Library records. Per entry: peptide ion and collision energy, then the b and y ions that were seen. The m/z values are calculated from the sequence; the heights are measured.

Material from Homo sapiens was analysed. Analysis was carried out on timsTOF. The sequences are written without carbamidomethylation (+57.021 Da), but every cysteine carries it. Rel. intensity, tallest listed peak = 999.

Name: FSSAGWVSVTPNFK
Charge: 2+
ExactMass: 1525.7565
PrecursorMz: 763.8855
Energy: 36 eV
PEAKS
505.277, 999 = y4
606.325, 430 = y5
636.278, 721 = b6
705.393, 390 = y6
792.425, 596 = y7
891.493, 754 = y8
1077.573, 410 = y9
1134.594, 245 = y10
1292.663, 377 = y12
//

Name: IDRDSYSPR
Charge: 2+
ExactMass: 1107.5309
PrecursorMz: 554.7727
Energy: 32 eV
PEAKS
272.172, 999 = y2
522.267, 762 = y4
609.299, 721 = y5
724.326, 649 = y6
837.374, 577 = b7
//

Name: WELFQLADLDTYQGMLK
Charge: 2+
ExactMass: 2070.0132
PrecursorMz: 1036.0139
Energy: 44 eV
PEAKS
429.213, 870 = b3
704.340, 603 = b5
817.424, 495 = b6
840.428, 999 = y7
955.455, 574 = y8
//

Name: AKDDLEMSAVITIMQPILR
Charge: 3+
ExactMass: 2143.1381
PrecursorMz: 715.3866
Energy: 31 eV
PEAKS
430.193, 278 = b4
481.218, 274 = b9 2+
486.289, 447 = y8 2+
498.340, 999 = y4
530.753, 566 = b10 2+
542.831, 270 = y9 2+
543.277, 188 = b5
587.295, 314 = b11 2+
592.365, 595 = y10 2+
626.398, 429 = y5
637.818, 746 = b12 2+
672.320, 115 = b6
694.361, 321 = b13 2+
757.439, 148 = y6
759.881, 379 = b14 2+
803.360, 505 = b7
823.910, 267 = b15 2+
870.523, 580 = y7
890.392, 180 = b8
961.430, 285 = b9
971.571, 371 = y8
1060.498, 141 = b10
1084.655, 148 = y9
1173.582, 249 = b11
1183.723, 83 = y10
1274.630, 97 = b12
1387.714, 76 = b13
//

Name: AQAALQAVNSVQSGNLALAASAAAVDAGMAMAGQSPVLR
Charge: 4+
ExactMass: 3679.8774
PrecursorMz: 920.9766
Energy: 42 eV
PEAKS
200.103, 81 = b2
271.140, 207 = b3
288.203, 205 = y2
342.177, 178 = b4
455.261, 115 = b5
479.761, 142 = y9 2+
484.324, 355 = y4
515.279, 350 = y10 2+
571.356, 879 = y5
583.320, 387 = b6
609.310, 85 = y12 2+
654.357, 233 = b7
699.415, 466 = y6
751.876, 423 = y15 2+
753.425, 302 = b8
756.436, 999 = y7
787.395, 160 = y16 2+
827.473, 322 = y8
858.432, 221 = y18 2+
867.468, 118 = b9
901.948, 130 = y19 2+
937.467, 178 = y20 2+
954.500, 69 = b10
958.514, 420 = y9
972.985, 170 = y21 2+
1029.527, 164 = y22 2+
1029.551, 284 = y10
1053.569, 93 = b11
1065.046, 182 = y23 2+
1160.591, 259 = y11
1181.627, 276 = b12
1217.613, 140 = y12
1250.636, 190 = y27 2+
1268.659, 122 = b13
1288.650, 154 = y13
1314.665, 101 = y28 2+
1325.681, 79 = b14
1364.199, 158 = y29 2+
1403.677, 207 = y14
1439.724, 118 = b15
1502.745, 63 = y15
1552.808, 77 = b16
1573.782, 115 = y16
1644.820, 75 = y17
//

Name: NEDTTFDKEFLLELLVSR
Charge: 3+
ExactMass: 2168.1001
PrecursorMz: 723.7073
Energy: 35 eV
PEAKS
262.151, 413 = y2
359.120, 155 = b3
361.219, 440 = y3
474.303, 511 = y4
540.728, 226 = b9 2+
561.215, 528 = b5
587.388, 369 = y5
614.262, 320 = b10 2+
716.430, 999 = y6
731.419, 240 = y12 2+
804.953, 990 = y13 2+
829.514, 262 = y7
848.409, 320 = b14 2+
906.001, 311 = y15 2+
942.598, 289 = y8
963.515, 417 = y16 2+
1080.448, 360 = b9
1218.709, 146 = y10
1227.516, 195 = b10
1340.600, 240 = b11
1453.685, 146 = b12
//